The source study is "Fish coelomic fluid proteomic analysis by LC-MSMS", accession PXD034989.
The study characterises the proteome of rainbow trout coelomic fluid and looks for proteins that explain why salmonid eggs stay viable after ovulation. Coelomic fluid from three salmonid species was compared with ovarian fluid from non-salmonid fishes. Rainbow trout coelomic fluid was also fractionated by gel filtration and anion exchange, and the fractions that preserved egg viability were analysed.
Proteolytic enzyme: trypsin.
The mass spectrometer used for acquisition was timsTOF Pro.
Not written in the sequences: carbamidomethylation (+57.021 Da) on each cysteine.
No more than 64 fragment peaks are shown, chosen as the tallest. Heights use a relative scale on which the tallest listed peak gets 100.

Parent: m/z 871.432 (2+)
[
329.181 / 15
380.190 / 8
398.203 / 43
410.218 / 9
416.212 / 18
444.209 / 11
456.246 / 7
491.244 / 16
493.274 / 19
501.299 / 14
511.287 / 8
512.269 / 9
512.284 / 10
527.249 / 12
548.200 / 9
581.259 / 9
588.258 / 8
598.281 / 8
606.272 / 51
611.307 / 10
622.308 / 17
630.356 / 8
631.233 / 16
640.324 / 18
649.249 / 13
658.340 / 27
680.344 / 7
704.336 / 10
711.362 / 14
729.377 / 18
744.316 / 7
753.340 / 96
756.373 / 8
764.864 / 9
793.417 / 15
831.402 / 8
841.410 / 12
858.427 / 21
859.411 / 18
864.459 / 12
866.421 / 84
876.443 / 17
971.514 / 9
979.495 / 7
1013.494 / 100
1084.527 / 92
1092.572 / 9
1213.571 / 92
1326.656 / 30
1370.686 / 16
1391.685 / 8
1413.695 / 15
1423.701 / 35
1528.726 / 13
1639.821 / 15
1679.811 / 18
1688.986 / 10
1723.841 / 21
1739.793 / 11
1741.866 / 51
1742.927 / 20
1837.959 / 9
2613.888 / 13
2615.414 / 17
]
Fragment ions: y(4) (491.244); y(5) +D (606.272); y(6) +F (753.340); y(7) +L (866.421); y(8) +F (1013.494); y(9) +A (1084.527); y(10) +E (1213.571); y(11) +L (1326.656); y(12) +S (1413.695); b(3) +TLN (329.181); b(4) +S (416.212); b(6) +LE (658.340); b(7) +A (729.377); b(8) +F (876.443); y(5)-H2O (588.258); y(10)-H2O(2+) (598.281); b(4)-H2O (398.203); b(5)-H2O (511.287); b(5)-NH3 (512.269); b(6)-H2O (640.324); b(7)-H2O (711.362); b(8)-H2O (858.427); b(8)-NH3 (859.411); b(9)-H2O (971.514); p (1741.866); int. NSLE (444.209)
Rank 1: TLNSLEAFLFDTQDK
Conf.: firm
Molecular formula: C78H120N18O27; Monoisotopic mass: 1740.8570 Da; Matched intensity: 66%; Bond coverage: 9 of 14; Precursor neutral mass: 1740.849 Da